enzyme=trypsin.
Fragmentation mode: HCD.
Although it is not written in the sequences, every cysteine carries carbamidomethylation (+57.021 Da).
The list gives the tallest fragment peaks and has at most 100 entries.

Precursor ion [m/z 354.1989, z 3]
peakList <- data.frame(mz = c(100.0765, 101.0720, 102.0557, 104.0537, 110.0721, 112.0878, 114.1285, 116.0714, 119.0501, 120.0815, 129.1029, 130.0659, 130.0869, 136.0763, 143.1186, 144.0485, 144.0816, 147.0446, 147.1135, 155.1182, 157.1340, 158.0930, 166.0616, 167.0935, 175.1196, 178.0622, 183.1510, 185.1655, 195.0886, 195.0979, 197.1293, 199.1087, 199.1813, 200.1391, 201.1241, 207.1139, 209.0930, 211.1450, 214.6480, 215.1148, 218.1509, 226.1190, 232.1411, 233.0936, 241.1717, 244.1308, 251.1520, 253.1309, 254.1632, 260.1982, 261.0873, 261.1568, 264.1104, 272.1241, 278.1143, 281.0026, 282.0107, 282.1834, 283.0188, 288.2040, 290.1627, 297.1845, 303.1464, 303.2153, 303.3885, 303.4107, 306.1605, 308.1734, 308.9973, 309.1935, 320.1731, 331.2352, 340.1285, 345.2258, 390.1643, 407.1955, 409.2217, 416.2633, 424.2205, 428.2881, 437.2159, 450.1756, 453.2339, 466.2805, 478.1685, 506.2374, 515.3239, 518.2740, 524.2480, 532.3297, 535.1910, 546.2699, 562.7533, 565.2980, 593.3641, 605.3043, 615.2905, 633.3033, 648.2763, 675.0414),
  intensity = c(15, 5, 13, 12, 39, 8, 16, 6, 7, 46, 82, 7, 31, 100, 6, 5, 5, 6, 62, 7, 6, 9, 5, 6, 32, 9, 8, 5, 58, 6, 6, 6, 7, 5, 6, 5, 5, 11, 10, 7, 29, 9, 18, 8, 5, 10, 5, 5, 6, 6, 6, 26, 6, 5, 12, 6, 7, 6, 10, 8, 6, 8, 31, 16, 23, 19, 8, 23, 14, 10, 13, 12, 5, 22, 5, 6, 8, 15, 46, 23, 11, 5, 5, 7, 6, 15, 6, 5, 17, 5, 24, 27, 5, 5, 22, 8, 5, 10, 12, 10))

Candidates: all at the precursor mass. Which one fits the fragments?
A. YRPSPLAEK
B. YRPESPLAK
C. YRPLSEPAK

Answer B: YRPESPLAK. The number of matched b and y ions is 2 for A, 9 for B and 3 for C.

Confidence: near certain
Matched peaks:
136.0763 → immonium Y
129.1029 → y(1)-18
147.1135 → y(1)
303.1464 → b(2)-17
130.0869 → y(1)-17
218.1509 → y(2)
546.2699 → b(4)
428.2881 → y(4)
320.1731 → b(2)
102.0557 → immonium E
331.2352 → y(3)
214.6480 → y(4)^2+
633.3033 → b(5)
605.3043 → a(5)
112.0878 → immonium R-17
515.3239 → y(5)
282.1834 → internal-PLA
201.1241 → y(2)-17
615.2905 → b(5)-18
518.2740 → a(4)
200.1391 → y(2)-18